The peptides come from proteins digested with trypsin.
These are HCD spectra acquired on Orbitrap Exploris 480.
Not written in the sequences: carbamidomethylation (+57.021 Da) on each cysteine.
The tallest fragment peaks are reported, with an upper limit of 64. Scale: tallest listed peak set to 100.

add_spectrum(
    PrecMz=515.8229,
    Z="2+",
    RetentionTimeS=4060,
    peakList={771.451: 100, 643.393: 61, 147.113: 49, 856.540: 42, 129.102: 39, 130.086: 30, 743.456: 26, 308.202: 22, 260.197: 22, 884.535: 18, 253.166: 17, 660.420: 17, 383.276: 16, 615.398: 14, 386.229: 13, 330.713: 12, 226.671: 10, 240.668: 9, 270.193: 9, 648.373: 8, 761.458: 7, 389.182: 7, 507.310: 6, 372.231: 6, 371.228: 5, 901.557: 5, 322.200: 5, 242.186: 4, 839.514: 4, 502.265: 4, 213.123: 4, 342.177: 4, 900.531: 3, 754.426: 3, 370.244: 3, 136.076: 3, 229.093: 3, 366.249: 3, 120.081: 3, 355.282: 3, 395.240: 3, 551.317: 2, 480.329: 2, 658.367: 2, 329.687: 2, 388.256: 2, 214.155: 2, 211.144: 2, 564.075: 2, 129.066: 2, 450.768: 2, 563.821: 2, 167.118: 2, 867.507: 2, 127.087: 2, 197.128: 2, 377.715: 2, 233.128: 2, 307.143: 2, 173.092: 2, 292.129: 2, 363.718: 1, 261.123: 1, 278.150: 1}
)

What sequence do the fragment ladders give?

Precursor at m/z 515.8229 and 2+, hence neutral mass 1029.631 Da.

The y series is read from the C-terminus and starts from water plus a proton (19.018):
y1 147.113: +128.095 = K
y2 260.197: +113.084 = L/I
y3 388.256: +128.059 = Q
y4 551.317: +163.061 = Y
y5 648.373: +97.056 = P
y6 761.458: +113.085 = L/I
From the last y ion up to MH+: 269.18 = tentatively L/I + R, order unknown

We read the b series from the N-terminus, starting from a proton (1.007):
b2 270.193: +269.186 = tentatively L/I + R, order unknown
b3 383.276: +113.083 = L/I
b4 480.329: +97.053 = P
b5 643.393: +163.064 = Y
b6 771.451: +128.058 = Q
b7 884.535: +113.084 = L/I
Gap between the last b ion and the whole peptide (MH+, less water): 128.09 = K

Partial sequence: <gap 269.186>LPYQLK. Leu and Ile weigh the same, so both are written L.

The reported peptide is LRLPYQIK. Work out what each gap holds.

- LR: calculated 269.185, observed 269.186
Calculated mass 1029.634 Da; observed 1029.631 Da.

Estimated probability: 99%
What each peak is: {"y1-H2O": 129.102, "y1-NH3": 130.086, "imm(Y)": 136.076, "y1": 147.113, "int LP": 211.144, "int PY-CO": 233.128, "b4^2": 240.668, "y2-H2O": 242.186, "b2-NH3": 253.166, "y2": 260.197, "int PY": 261.123, "b2": 270.193, "int YQ": 292.129, "b5^2": 322.200, "a3": 355.282, "b3-NH3": 366.249, "y3-H2O": 370.244, "y3-NH3": 371.228, "b6-NH3^2": 377.715, "b3": 383.276, "b6^2": 386.229, "y3": 388.256, "int PYQ": 389.182, "y7-NH3^2": 450.768, "b4": 480.329, "int LPYQ": 502.265, "precursor-NH3^2": 507.310, "y4": 551.317, "a5": 615.398, "b5": 643.393, "y5": 648.373, "a6": 743.456, "b6-NH3": 754.426, "y6": 761.458, "b6": 771.451, "a7": 856.540, "b7-NH3": 867.507, "b7": 884.535, "y7-NH3": 900.531}